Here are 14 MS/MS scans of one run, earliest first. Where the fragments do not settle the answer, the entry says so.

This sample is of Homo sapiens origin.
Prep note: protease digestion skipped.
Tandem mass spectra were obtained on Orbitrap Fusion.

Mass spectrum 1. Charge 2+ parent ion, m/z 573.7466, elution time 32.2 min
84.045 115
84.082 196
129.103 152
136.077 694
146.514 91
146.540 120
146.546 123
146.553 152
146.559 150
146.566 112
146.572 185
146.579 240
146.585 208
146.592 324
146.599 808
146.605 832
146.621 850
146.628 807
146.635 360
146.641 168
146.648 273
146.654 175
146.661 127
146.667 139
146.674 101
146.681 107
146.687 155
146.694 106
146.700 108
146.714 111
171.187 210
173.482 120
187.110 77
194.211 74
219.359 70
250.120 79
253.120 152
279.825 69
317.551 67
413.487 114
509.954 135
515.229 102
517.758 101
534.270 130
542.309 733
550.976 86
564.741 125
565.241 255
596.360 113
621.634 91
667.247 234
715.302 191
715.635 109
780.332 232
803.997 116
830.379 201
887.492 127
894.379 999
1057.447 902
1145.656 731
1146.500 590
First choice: no peptide assigned

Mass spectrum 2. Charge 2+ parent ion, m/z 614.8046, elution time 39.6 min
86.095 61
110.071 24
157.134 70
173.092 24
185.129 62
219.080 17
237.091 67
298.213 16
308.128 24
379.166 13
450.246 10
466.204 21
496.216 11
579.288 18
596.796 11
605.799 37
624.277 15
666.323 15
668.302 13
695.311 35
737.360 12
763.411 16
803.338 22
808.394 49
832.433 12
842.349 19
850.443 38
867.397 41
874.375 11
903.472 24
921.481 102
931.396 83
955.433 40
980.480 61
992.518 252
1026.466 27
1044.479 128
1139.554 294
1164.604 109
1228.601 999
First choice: ALLGAAHESAAM(+15.99)A
Reliability: firm
Not ruled out: none in contention
Organism: Homo sapiens
Annotated peaks:
p: 1228.601
b_12: 1139.554
b_11: 992.518
y_11: 1044.479
b_10: 921.481
y_10: 931.396
a_2: 157.134
y_2: 237.091
b_2: 185.129
Imm-L/I: 86.095
y_11-64: 980.480
y_10-64: 867.397
b_9: 850.443
p-18(2+): 605.799
y_11-18: 1026.466
y_3: 308.128
y_2-64: 173.092
b_10-18: 903.472
Imm-H: 110.071
y_8: 803.338
y_12(2+): 579.288
y_2-18: 219.080
b_8: 763.411
b_3: 298.213
y_7-64: 668.302
y_4: 379.166
b_9-18: 832.433
y_9: 874.375

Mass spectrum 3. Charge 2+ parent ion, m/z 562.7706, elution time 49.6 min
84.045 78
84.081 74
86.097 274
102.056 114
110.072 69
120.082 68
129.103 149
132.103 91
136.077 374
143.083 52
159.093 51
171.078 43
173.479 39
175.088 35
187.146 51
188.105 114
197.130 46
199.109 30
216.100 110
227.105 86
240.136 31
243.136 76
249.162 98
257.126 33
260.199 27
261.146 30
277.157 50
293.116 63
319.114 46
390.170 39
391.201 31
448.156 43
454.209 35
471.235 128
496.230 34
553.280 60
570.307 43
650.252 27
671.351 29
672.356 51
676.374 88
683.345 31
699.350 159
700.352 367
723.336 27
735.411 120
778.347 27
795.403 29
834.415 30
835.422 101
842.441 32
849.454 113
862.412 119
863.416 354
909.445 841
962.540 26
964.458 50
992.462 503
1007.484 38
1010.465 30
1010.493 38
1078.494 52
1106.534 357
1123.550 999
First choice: NTPEYMEKI
Reliability: good
Not ruled out: none in contention
Organism: Homo sapiens
Annotated peaks:
y_7: 909.445
Imm-Y: 136.077
Imm-L/I: 86.097
Imm-E: 102.056
a_2: 188.105
b_2: 216.100
y_1: 132.103
Imm-E-18: 84.045
Imm-K-17: 84.081
int(PEY): 390.170
y_8: 1010.493
y_5: 683.345
y_2: 260.199
int(PEYMEK): 778.347
int(PEYME): 650.252
Likely also present: RQADVEYEL, 2+, precursor 561.78. Ions: y_2 261.146, b_4 471.235, b_5 570.307, b_6 699.350, b_7 862.412

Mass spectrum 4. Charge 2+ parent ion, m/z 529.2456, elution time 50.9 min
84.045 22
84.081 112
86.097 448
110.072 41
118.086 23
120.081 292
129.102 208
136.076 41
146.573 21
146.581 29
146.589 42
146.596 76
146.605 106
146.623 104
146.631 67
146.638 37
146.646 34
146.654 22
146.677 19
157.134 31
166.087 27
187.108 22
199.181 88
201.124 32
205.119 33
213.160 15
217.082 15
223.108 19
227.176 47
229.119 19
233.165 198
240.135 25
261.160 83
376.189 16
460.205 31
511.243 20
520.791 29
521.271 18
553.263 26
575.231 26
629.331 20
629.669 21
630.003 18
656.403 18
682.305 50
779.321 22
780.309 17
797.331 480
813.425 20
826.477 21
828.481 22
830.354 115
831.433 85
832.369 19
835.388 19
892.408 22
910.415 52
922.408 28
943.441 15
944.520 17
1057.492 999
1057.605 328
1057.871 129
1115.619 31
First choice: FIDEKSDGF
Reliability: firm
Not ruled out: none in contention
Organism: Homo sapiens
Annotated peaks:
p: 1057.492
y_7: 797.331
Imm-L/I: 86.097
Imm-F: 120.081
a_2: 233.165
Imm-K-17: 84.081
b_2: 261.160
y_8: 910.415
y_6: 682.305
int(DEKS): 460.205
y_1: 166.087
y_5: 553.263
Imm-E-18: 84.045
y_7-18: 779.321
b_8: 892.408
b_7: 835.388
y_2: 223.108
y_7-17: 780.309
b_3: 376.189

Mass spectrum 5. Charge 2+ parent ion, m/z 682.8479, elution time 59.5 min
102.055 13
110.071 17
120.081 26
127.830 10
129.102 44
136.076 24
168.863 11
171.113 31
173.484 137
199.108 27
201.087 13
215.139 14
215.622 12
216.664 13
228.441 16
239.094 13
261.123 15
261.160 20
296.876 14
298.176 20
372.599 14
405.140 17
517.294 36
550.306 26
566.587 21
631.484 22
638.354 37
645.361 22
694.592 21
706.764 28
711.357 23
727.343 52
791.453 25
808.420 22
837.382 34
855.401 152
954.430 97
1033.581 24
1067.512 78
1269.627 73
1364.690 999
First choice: unassigned

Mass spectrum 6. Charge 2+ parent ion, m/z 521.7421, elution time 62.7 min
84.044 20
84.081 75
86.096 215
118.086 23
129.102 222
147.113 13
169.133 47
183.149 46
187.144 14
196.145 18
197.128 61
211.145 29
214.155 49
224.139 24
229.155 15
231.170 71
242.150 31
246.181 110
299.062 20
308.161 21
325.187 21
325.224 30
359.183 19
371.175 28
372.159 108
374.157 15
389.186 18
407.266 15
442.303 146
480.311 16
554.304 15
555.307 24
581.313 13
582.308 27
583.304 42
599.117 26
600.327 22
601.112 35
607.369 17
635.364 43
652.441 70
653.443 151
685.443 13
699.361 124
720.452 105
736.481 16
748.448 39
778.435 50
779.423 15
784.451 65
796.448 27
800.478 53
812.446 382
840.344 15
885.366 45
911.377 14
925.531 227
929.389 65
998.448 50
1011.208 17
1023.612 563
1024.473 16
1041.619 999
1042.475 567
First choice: no confident match

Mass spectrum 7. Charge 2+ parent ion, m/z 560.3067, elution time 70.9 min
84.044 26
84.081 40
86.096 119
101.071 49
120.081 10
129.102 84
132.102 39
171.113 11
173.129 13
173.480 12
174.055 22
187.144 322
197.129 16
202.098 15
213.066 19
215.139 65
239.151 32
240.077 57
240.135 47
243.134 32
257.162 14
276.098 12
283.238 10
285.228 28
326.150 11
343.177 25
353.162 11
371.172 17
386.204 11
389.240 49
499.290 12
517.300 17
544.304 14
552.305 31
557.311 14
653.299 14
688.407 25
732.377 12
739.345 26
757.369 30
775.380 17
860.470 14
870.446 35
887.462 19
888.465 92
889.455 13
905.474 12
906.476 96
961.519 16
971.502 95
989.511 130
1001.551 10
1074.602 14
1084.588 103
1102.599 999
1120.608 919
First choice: no confident match

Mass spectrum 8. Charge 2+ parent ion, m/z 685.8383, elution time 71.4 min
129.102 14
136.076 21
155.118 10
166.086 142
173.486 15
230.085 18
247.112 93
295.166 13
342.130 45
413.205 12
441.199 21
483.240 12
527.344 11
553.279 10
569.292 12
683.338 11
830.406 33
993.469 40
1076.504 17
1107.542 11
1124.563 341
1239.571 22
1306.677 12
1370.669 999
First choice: VM(+15.99)PEDVKNFYL
Reliability: good
Not ruled out: none in contention
Organism: Homo sapiens
Annotated peaks:
p: 1370.669
y_9: 1124.563
b_2: 247.112
int(PED): 342.130
b_10: 1239.571
Imm-Y: 136.076
int(PEDV): 441.199
b_9: 1076.504
y_2: 295.166
int(PEDVK): 569.292
y_9-17: 1107.542
int(PEDVKN): 683.338
int(KNFY): 553.279

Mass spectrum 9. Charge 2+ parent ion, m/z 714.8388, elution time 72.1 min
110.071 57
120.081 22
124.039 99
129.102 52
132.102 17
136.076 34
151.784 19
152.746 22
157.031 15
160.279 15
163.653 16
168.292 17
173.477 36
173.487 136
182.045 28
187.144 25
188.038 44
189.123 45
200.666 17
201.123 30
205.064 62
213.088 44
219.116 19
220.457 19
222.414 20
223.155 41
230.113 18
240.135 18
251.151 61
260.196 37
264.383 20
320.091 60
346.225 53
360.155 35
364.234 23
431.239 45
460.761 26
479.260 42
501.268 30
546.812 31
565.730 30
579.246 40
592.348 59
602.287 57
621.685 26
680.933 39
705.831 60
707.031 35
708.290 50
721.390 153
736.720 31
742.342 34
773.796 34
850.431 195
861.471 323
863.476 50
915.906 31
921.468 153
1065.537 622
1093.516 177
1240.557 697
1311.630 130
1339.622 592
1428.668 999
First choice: HLLDLEEAGDM(+15.99)VA
Reliability: firm
Not ruled out: none in contention
Organism: Homo sapiens
Annotated peaks:
p: 1428.668
b_11: 1240.557
b_12: 1339.622
b_7: 850.431
b_10: 1093.516
b_6: 721.390
b_8: 921.468
a_12: 1311.630
b_2: 251.151
int(GDM(+15.99)): 320.091
p-18(2+): 705.831
b_5: 592.348
Imm-H: 110.071
b_3-18: 346.225
y_7: 708.290
y_2: 189.123
b_4: 479.260
a_2: 223.155
y_6: 579.246
b_3: 364.234

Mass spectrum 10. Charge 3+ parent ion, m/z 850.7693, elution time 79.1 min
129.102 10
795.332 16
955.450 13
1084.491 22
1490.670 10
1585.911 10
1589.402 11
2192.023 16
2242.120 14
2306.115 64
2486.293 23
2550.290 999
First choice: (+42.01)-SNPRSLEEEKYDM(+15.99)SGARLALIL
Reliability: tentative
Not ruled out: none in contention
Annotated peaks:
p: 2550.290
b_20: 2306.115
b_9: 1084.491
b_20-64: 2242.120
b_8: 955.450
b_12: 1490.670

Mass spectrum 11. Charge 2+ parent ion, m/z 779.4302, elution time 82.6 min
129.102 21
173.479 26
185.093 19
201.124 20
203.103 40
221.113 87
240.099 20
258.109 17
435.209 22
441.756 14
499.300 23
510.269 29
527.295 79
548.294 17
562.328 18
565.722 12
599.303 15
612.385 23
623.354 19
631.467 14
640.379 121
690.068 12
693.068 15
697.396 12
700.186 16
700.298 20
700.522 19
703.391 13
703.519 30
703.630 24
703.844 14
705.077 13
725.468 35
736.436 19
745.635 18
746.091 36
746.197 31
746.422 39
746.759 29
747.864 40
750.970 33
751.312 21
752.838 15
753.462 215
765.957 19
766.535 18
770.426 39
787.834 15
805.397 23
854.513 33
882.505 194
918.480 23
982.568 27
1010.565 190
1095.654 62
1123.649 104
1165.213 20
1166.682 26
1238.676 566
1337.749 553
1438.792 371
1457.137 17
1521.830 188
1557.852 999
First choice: RIQEIIEQLDVTT
Reliability: firm
Not ruled out: none in contention
Organism: Homo sapiens
Annotated peaks:
p: 1557.852
b_10: 1238.676
b_11: 1337.749
b_12: 1438.792
b_6: 753.462
b_7: 882.505
b_8: 1010.565
b_5: 640.379
b_9: 1123.649
y_2: 221.113
b_4: 527.295
a_9: 1095.654
y_2-18: 203.103
p-18(2+): 770.426
a_6: 725.468
a_7: 854.513
b_4-17: 510.269
a_8: 982.568
y_7: 805.397
a_5: 612.385
a_4: 499.300
y_8: 918.480
y_4: 435.209
int(VT): 201.124
int(QE-18): 240.099
b_6-17: 736.436
b_5-17: 623.354
b_9(2+): 562.328
y_5: 548.294
int(QE): 258.109
b_7(2+): 441.756

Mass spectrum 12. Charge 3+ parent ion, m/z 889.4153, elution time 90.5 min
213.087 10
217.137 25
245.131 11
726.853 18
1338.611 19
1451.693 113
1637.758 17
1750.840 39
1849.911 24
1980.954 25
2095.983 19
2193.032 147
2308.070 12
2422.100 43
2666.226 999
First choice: MLNDPDMVLADPATEDTFRMDRL
Reliability: good
Not ruled out: none in contention
Organism: Homo sapiens
Annotated peaks:
p: 2666.226
y_19: 2193.032
y_12: 1451.693
y_21: 2422.100
y_15: 1750.840
y_17: 1980.954
a_2: 217.137
y_16: 1849.911
y_18: 2095.983
y_14: 1637.758
y_20: 2308.070
b_2: 245.131

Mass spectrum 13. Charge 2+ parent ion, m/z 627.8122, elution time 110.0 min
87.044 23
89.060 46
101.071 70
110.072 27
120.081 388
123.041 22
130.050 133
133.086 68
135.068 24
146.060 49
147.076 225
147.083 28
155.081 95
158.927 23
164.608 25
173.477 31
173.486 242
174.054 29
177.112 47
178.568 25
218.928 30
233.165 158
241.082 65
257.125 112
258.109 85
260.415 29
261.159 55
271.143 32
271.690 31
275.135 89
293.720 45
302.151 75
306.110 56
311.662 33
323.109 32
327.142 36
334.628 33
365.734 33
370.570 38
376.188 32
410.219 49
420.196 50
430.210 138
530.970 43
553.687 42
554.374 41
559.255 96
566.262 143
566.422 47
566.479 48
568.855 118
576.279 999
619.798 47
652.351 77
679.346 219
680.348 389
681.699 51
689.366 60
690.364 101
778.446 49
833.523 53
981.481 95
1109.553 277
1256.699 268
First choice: no reliable match

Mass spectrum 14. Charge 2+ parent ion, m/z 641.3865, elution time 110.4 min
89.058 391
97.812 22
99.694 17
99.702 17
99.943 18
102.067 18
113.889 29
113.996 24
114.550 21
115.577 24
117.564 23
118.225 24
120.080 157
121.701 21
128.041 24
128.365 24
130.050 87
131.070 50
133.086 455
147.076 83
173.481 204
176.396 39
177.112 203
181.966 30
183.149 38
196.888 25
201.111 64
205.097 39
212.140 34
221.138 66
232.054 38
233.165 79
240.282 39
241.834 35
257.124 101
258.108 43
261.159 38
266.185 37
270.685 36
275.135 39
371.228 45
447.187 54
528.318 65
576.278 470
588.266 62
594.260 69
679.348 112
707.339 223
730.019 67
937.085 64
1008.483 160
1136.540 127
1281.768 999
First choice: unassigned